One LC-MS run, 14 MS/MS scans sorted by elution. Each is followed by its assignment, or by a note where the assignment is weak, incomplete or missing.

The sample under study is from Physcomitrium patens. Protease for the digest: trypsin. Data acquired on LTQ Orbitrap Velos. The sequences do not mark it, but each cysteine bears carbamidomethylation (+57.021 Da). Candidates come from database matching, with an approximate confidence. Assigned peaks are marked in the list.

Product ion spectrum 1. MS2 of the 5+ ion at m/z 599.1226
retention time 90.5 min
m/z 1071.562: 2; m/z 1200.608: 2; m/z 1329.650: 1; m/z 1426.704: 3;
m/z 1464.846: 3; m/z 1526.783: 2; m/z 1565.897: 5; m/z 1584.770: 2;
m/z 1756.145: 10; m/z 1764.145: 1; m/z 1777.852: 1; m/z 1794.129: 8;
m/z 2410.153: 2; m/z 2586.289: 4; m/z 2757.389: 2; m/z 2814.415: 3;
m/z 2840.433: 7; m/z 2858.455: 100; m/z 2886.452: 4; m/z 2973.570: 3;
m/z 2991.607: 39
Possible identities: no confident match
Precursor neutral mass: 2990.577 Da

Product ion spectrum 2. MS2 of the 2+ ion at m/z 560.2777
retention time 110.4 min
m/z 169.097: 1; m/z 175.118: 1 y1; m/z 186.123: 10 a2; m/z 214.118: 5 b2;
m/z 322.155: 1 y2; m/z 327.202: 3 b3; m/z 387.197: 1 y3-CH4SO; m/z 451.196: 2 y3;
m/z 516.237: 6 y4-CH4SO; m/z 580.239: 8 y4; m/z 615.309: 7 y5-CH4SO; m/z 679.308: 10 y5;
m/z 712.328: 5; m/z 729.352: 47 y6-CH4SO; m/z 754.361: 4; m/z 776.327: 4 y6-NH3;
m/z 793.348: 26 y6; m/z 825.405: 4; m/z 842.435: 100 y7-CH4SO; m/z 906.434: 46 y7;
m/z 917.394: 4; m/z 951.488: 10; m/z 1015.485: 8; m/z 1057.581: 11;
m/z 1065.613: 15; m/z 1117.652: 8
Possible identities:
1. NVLNVEEM[Oxidation]R - confident, 99%
Calculated monoisotopic mass: 1118.5390 Da
Precursor error: +1.6 ppm
Precursor neutral mass: 1118.541 Da

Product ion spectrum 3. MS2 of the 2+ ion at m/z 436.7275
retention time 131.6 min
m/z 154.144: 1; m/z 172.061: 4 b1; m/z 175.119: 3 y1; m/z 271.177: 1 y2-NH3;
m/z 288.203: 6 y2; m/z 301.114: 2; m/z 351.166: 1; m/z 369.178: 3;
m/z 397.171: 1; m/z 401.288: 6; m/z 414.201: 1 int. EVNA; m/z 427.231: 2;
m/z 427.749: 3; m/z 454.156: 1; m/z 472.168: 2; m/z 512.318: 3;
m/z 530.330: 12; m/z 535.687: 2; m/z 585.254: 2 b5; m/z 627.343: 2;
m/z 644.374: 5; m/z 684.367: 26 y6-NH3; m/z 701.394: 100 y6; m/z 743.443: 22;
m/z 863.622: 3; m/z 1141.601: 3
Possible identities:
1. [Acetyl]-EEVNALR - unlikely, 25%
Precursor neutral mass: 871.440 Da

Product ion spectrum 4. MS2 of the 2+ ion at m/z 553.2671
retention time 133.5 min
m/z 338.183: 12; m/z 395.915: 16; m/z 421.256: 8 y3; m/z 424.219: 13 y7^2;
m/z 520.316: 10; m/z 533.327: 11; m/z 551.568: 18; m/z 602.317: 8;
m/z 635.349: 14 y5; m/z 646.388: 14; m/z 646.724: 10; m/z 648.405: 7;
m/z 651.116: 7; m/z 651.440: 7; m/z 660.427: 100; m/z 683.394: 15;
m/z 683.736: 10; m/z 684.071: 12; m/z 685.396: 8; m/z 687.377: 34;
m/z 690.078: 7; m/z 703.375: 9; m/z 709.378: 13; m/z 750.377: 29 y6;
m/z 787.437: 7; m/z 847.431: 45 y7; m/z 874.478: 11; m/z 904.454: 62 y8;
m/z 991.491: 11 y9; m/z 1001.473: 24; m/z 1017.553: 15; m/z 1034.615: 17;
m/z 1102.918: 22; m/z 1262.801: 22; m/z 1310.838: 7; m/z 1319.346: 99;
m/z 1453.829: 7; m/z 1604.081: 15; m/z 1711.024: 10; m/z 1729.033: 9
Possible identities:
1. NSGPDDVVFR - confident, 99%
Calculated monoisotopic mass: 1104.5200 Da
Precursor error: -0.3 ppm
Taxon: Physcomitrium patens
Precursor neutral mass: 1104.520 Da

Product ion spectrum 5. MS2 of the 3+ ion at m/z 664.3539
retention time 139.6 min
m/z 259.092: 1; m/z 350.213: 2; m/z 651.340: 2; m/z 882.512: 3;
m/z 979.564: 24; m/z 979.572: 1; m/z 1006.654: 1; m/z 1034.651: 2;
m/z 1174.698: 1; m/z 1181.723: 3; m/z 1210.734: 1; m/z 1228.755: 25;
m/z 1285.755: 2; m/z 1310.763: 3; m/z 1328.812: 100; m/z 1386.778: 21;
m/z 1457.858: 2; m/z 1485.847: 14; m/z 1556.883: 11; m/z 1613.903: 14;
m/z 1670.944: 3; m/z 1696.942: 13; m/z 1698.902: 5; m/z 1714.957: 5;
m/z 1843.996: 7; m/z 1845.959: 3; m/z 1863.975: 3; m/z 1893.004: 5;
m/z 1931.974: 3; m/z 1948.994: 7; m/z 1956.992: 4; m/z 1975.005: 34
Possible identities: unknown
Precursor neutral mass: 1990.040 Da

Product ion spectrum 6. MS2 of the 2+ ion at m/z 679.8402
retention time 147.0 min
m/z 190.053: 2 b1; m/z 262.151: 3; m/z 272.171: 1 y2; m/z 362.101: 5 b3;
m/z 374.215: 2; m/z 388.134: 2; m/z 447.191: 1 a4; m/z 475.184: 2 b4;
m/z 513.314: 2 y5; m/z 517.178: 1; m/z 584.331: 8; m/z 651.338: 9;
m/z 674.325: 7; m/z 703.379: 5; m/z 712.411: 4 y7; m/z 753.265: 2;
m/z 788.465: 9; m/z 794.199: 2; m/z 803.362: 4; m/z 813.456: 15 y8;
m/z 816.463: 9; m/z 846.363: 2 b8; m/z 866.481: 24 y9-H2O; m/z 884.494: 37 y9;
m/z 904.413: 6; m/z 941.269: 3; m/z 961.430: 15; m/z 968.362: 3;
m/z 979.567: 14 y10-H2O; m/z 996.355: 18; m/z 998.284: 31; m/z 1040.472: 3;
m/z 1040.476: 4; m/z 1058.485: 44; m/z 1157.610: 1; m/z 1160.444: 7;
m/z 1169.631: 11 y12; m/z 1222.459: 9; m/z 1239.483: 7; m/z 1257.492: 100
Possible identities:
1. [Acetyl]-M[Oxidation]DGIATQAGALPR - confident, 99%
Calculated monoisotopic mass: 1357.6660 Da
Precursor error: -0.1 ppm
Taxon: Physcomitrium patens
Precursor neutral mass: 1357.666 Da

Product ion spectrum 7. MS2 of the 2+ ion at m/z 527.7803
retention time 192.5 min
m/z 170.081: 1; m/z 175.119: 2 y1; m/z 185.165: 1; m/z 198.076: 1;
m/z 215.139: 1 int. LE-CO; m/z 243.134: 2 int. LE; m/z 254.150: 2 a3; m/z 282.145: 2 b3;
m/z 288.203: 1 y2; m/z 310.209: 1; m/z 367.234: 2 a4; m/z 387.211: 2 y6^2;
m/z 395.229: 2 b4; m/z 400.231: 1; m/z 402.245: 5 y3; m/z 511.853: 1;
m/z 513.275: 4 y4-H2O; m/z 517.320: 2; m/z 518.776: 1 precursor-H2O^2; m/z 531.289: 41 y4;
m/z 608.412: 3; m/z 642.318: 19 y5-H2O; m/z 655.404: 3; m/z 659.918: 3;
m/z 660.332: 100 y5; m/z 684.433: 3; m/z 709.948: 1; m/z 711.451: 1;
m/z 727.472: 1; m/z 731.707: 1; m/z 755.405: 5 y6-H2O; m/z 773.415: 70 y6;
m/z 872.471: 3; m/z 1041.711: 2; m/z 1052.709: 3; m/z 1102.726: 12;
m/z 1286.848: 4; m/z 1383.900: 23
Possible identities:
1. [Gln->pyro-Glu]-QAVLEENLR - confident, 99%
Calculated monoisotopic mass: 1053.5455 Da
Precursor error: +0.5 ppm
Taxon: Physcomitrium patens
Precursor neutral mass: 1053.546 Da

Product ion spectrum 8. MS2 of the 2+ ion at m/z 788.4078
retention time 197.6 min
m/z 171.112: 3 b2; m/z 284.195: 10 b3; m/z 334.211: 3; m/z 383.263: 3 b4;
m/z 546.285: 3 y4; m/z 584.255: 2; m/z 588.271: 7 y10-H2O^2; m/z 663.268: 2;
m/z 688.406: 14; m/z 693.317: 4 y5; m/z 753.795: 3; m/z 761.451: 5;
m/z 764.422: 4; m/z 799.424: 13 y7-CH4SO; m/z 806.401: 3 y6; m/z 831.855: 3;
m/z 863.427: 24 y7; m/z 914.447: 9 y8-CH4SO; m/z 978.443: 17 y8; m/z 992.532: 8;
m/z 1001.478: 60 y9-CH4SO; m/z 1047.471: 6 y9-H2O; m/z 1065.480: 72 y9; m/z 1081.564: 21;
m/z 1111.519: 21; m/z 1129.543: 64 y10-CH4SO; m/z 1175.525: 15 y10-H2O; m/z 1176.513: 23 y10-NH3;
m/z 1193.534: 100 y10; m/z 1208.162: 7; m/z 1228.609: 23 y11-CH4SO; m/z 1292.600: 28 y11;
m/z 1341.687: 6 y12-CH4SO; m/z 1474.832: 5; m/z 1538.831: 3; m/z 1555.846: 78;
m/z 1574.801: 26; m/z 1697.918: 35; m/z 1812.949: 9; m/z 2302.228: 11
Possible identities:
1. VALVQSDGLM[Oxidation]ELER - confident, 99%
Calculated monoisotopic mass: 1574.7974 Da
Precursor error: +2.3 ppm
Taxon: Physcomitrium patens
Precursor neutral mass: 1574.801 Da

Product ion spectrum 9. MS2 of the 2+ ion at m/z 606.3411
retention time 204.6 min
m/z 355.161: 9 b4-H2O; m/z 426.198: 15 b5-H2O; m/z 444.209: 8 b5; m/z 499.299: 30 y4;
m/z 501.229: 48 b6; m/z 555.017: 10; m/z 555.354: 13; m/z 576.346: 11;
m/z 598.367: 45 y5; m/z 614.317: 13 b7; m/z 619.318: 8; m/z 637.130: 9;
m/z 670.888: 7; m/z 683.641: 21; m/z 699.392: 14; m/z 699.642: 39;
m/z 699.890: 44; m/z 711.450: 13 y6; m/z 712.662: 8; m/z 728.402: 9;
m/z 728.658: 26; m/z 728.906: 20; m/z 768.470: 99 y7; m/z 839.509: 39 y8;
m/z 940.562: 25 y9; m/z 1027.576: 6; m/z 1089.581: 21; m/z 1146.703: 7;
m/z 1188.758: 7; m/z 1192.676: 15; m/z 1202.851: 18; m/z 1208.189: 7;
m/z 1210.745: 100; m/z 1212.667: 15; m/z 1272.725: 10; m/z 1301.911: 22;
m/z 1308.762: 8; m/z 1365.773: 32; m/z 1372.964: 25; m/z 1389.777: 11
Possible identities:
1. [Acetyl]-AASTAGLVPINR - confident, 99%
Calculated monoisotopic mass: 1210.6670 Da
Precursor error: +0.5 ppm
Taxon: Physcomitrium patens
Precursor neutral mass: 1210.668 Da

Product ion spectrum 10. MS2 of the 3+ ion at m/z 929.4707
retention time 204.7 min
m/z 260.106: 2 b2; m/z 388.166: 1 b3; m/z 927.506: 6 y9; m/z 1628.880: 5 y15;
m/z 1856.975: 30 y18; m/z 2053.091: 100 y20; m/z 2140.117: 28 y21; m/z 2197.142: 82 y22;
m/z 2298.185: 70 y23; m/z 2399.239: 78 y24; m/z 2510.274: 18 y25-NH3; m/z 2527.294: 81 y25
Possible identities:
1. VCQTTGSPVGGNPFRLTSPAGNINSVR - probable, 90%
Calculated monoisotopic mass: 2785.3930 Da
Precursor error: -1.0 ppm
Taxon: Physcomitrium patens
Precursor neutral mass: 2785.390 Da

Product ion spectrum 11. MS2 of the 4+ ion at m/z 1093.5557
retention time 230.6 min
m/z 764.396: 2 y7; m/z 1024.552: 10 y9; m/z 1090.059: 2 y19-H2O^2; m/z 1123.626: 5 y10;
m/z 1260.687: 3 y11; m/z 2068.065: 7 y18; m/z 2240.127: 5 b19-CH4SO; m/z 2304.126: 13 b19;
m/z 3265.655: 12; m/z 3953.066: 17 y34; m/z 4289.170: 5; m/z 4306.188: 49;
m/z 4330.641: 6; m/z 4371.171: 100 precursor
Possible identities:
1. [Acetyl]-M[Oxidation]NDPNRPLREPLIQNQVTEPPTQQQQHVFIFANGVTR - possible, 60%
Precursor neutral mass: 4370.194 Da

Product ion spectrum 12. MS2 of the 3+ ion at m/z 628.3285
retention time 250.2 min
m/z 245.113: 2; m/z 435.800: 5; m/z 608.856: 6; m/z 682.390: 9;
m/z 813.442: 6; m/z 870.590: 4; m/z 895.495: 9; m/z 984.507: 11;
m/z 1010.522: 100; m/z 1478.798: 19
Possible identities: no confident match
Precursor neutral mass: 1881.964 Da

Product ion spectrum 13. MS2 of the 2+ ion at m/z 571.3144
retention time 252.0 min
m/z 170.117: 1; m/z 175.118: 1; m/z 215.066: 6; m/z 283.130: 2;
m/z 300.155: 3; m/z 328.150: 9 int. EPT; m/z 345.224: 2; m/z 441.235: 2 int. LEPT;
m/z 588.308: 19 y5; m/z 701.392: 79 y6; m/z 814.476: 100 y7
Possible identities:
1. QAQILEPTNK - likely, 70%
Precursor neutral mass: 1140.614 Da

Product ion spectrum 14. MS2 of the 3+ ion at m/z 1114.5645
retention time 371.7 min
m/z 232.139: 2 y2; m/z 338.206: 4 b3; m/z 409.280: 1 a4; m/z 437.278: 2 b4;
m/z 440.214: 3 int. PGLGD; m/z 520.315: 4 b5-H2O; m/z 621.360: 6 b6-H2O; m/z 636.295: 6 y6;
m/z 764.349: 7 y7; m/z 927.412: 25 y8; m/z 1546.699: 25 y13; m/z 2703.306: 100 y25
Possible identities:
1. [Gln->pyro-Glu]-QLLVTTPGLGDYISGAILFEETLYQSTTDGR - probable, 90%
Calculated monoisotopic mass: 3340.6715 Da
Precursor error: +0.1 ppm
Taxon: Physcomitrium patens
Precursor neutral mass: 3340.672 Da